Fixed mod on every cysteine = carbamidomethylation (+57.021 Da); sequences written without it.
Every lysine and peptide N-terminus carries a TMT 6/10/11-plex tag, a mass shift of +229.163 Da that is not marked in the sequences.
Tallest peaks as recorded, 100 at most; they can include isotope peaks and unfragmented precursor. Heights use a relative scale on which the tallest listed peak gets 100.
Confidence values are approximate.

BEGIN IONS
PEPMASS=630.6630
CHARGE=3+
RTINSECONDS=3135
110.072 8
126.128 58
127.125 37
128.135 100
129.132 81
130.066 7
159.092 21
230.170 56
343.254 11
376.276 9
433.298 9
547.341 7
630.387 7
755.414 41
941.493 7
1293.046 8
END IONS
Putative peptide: IPEGEWICENGK (prob. 99%)
PTMs: only the fixed ones | Theoretical neutral mass: 1888.9759 Da | Explained intensity: 94% | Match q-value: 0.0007 | Protein match: Si:ch211-207o17.7 (cfhl1, Q32PU8) | Measured neutral mass: 1888.967 Da
Identified fragments:
126.13	reporter ion
127.13	reporter ion
128.14	reporter ion
129.13	reporter ion
159.09	immonium W
230.17	intact tag
343.25	b1+
376.28	y1+
433.30	y2+
547.34	y3+
755.41	b5+
941.49	b6+

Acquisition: Sample origin: Danio rerio. Recorded for this sample: material: liver; time: 21 days exposure. The peptides result from digestion with trypsin. Instrument of acquisition: Q Exactive.